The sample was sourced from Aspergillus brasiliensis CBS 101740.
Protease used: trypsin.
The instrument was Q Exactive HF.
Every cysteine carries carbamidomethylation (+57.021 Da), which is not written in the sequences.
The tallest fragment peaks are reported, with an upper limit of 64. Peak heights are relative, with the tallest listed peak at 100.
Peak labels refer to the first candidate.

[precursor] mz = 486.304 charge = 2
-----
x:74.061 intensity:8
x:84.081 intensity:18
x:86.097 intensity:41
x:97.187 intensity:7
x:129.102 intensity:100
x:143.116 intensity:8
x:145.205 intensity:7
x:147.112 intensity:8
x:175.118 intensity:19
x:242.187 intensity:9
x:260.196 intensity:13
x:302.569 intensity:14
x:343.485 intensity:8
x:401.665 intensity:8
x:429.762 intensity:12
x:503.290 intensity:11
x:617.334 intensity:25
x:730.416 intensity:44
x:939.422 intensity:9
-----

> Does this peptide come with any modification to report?
No, nothing to report.

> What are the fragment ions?
y1 +R at 175.118, y5 at 503.290, y6 +N at 617.334, y7 +I at 730.416, y8++ +K at 429.762, b2 +LK at 242.187, immonium K-NH3 at 84.081, immonium L/I at 86.097

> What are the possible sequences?
LKINGSLAR
ID confidence: confident, 99%
Alternative assignments: -

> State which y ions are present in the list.
y1, y5, y6, y7 and y8.